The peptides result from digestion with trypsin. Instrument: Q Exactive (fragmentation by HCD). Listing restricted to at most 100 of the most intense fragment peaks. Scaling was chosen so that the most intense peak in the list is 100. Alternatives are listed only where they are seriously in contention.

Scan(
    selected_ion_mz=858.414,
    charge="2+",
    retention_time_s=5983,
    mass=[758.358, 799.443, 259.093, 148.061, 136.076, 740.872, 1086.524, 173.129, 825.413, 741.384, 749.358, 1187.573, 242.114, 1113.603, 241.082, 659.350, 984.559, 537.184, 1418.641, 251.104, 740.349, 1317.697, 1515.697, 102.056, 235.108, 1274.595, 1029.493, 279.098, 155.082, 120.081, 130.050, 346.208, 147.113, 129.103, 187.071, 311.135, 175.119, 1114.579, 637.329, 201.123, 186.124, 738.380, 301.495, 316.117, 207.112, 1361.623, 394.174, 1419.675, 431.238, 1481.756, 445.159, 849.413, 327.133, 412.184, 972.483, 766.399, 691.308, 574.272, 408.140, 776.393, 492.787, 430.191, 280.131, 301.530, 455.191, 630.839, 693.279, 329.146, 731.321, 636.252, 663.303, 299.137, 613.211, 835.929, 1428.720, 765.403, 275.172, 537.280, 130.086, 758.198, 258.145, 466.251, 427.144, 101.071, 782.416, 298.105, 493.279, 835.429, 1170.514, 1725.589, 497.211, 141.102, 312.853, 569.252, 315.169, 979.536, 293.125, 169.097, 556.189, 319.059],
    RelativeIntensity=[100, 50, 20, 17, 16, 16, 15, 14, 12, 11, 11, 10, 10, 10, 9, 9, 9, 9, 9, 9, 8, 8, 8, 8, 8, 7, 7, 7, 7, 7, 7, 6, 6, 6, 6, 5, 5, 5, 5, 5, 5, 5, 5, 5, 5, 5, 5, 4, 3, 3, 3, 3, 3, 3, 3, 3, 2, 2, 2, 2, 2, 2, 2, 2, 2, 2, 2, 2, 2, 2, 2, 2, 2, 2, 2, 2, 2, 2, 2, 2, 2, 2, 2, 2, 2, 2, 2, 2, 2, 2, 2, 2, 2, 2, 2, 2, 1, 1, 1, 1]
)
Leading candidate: SLPGSSTGGFSTSGFAQK (0.99)
Intensity explained: 42%
Cleavages seen: 15 of 17
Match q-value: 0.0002
Taxon: Gallus gallus
Precursor neutral mass: 1714.813 Da
Termini: one end was not made by the enzyme
Fragment annotation:
758.358  y16++
1086.524  y11
173.129  a2
825.413  y8
749.358  y16-H2O++
1187.573  y12
242.114  int(PGS)
1418.641  y15
1515.697  y16
1274.595  y13
1029.493  y10
120.081  imm. F
346.208  y3
147.113  y1
129.103  y1-H2O
637.329  y6
201.123  b2
738.380  y7
1361.623  y14
849.413  parent-H2O++
972.483  y9
430.191  int(PGSST)
329.146  int(PGSS)
275.172  y2
130.086  y1-NH3
258.145  y2-NH3
101.071  imm. Q
493.279  y4